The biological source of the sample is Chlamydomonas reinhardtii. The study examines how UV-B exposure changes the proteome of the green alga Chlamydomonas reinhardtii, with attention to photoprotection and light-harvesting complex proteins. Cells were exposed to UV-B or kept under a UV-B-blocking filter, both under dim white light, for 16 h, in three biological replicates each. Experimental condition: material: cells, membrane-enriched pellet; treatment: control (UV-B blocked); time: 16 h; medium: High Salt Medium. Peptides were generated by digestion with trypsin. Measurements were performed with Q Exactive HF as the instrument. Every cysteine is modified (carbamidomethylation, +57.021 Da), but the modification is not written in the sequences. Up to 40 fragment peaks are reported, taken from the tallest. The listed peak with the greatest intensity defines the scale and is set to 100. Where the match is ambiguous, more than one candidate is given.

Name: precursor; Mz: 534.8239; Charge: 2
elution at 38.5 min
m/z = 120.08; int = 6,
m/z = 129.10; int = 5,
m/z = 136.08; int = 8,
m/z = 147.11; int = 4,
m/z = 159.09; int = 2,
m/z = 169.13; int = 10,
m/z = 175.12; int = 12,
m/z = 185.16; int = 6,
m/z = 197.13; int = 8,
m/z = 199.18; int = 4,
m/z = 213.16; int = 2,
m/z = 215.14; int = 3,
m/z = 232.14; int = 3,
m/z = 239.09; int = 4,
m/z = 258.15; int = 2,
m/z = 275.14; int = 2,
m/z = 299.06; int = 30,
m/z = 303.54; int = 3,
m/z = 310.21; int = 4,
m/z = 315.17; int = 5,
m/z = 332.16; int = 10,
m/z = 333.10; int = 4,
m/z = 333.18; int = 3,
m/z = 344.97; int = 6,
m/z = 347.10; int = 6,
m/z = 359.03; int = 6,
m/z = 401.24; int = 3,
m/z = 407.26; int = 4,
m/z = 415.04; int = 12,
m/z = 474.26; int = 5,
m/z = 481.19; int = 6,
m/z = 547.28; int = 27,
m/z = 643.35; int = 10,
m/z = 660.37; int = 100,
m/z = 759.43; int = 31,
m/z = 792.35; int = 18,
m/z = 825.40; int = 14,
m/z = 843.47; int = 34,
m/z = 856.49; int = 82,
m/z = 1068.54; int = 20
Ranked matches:
  VLPVISEVGR [very strong, 99%]
Mods: none
Precursor error: -0.6 ppm
Intensity explained: 56%
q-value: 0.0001
Protein match: Uncharacterized protein (CHLRE_16g685277v5, A8JA80)
Position in protein: 291-300
Taxon: Chlamydomonas reinhardtii
Order not fixed by the main ion series: V1-L2, S6-V8
Ion assignments:
ion	m/z
int. PV-CO	169.13
y1	175.12
a2	185.16
int. PV	197.13
b2	213.16
y2	232.14
b3	310.21
y5	547.28
y6-NH3	643.35
y6	660.37
y7	759.43
y8	856.49